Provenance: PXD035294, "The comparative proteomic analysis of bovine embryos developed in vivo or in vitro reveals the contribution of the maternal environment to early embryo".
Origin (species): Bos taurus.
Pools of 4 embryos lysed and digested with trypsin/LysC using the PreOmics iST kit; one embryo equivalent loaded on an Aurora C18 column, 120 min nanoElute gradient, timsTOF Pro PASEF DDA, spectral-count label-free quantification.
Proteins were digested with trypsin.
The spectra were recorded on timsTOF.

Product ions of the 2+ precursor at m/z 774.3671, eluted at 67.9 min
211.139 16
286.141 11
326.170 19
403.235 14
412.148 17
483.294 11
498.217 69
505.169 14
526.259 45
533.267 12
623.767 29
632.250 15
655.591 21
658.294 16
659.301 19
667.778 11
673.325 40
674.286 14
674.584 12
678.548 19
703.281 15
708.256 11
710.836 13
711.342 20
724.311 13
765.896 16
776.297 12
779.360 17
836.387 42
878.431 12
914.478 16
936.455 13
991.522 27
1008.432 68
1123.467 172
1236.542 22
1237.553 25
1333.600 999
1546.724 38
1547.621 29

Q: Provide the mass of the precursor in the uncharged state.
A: With 1.00728 as the proton mass, (m/z − 1.00728) × 2 = 1546.720 Da.

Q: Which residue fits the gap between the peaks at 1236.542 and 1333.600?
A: A gap of 97.058 fits proline (P), residue mass 97.053.

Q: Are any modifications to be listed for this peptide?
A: No.

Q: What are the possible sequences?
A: TIPIDGDYFSYTR (confidence 0.99)

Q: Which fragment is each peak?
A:
- 326.170: int(PID)
- 498.217: int(PIDGD)
- 526.259: y4
- 658.294: y11-18^2
- 673.325: y5
- 836.387: y6
- 1008.432: y8
- 1123.467: y9
- 1236.542: y10
- 1237.553: y10 isotope
- 1333.600: y11